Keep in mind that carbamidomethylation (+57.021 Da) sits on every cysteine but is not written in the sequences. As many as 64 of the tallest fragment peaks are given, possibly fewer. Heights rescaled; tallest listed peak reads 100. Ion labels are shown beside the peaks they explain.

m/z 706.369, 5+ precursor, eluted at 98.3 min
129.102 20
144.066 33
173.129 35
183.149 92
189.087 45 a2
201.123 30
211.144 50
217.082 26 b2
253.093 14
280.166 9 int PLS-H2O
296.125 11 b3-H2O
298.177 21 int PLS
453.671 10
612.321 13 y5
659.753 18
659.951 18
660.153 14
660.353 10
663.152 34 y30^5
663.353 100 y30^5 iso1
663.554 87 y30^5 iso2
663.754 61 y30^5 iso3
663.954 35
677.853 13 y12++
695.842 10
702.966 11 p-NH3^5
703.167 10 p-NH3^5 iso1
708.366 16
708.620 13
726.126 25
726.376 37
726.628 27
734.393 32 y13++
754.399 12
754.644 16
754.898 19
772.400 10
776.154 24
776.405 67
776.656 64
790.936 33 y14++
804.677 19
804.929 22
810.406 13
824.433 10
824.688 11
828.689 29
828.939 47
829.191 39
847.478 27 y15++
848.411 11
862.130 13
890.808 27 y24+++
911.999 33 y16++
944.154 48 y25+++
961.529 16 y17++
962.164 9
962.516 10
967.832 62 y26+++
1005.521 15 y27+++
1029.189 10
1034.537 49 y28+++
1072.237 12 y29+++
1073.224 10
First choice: DTPLSLACSGGRYEVVELILSRGANKEHRNVS
Probability correct: 90%
Close rivals: none in contention
Chemical formula: C149H247N47O50S; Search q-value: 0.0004; Protein match: Ankyrin repeat domain-containing protein 17 isoform X1 (LOC113496677, A0A7E5VUF2); Position in protein: 1326-1357; Species: Trichoplusia ni; Stretches of unproven order: D1-T2, S9-V15, S21-E27, H28-S32

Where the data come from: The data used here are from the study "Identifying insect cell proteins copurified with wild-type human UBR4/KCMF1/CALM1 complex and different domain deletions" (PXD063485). organism=Trichoplusia ni. Sample conditions: strain: High Five cells; material: purified recombinant human UBR4/KCMF1/CALM1 complex with copurified insect proteins; extract: HisTrap affinity and size-exclusion purification. The protease here was Asp-N. MS/MS on Orbitrap Exploris 480, fragmentation by HCD.